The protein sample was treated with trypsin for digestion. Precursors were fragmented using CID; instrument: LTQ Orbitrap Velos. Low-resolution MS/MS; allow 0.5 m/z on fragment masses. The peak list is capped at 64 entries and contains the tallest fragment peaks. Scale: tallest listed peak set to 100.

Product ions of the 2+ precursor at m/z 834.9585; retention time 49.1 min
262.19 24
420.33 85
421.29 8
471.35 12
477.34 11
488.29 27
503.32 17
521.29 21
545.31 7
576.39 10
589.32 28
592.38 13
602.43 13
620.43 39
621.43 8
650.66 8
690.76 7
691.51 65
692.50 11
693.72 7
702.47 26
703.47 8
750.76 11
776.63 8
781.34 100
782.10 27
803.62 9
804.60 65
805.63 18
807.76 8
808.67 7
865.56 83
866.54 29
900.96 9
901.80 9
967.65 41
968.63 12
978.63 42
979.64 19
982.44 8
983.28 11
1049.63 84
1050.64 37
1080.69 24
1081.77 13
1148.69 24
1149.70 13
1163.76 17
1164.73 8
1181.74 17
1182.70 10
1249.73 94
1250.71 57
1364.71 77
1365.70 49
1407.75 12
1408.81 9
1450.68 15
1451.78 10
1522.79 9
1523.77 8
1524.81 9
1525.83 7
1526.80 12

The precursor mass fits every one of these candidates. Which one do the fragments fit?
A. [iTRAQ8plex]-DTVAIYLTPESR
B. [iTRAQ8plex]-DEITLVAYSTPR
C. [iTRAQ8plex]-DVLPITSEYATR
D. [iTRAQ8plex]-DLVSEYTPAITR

A fits best. Ion matches (b and y): 18 for A, 2 for B, 2 for C and 2 for D.

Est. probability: 0.99
Peaks accounted for:
| m/z | ion |
|---|---|
| 262.19 | y2+ |
| 488.29 | y4+ |
| 589.32 | y5+ |
| 702.47 | y6+ |
| 865.56 | y7+ |
| 978.63 | y8+ |
| 1049.63 | y9+ |
| 1148.69 | y10+ |
| 1249.73 | y11+ |
| 420.33 | b1+ |
| 521.29 | b2+ |
| 620.43 | b3+ |
| 691.51 | b4+ |
| 804.60 | b5+ |
| 967.65 | b6+ |
| 1080.69 | b7+ |
| 1181.74 | b8+ |
| 1407.75 | b10+ |
| 471.35 | y4-NH3+ |
| 503.32 | b2-H2O+ |
| 602.43 | b3-H2O+ |
| 1163.76 | b8-H2O+ |
| 592.38 | a3+ |
| 776.63 | a5+ |
| 421.29 | b1+ isotope |
| 621.43 | b3+ isotope |
| 692.50 | b4+ isotope |
| 703.47 | y6+ isotope |
| 805.63 | b5+ isotope |
| 866.54 | y7+ isotope |
| 968.63 | b6+ isotope |
| 979.64 | y8+ isotope |
| 1050.64 | y9+ isotope |
| 1081.77 | b7+ isotope |
| 1149.70 | y10+ isotope |
| 1164.73 | b8-H2O+ isotope |
| 1182.70 | b8+ isotope |
| 1250.71 | y11+ isotope |
| 1408.81 | b10+ isotope |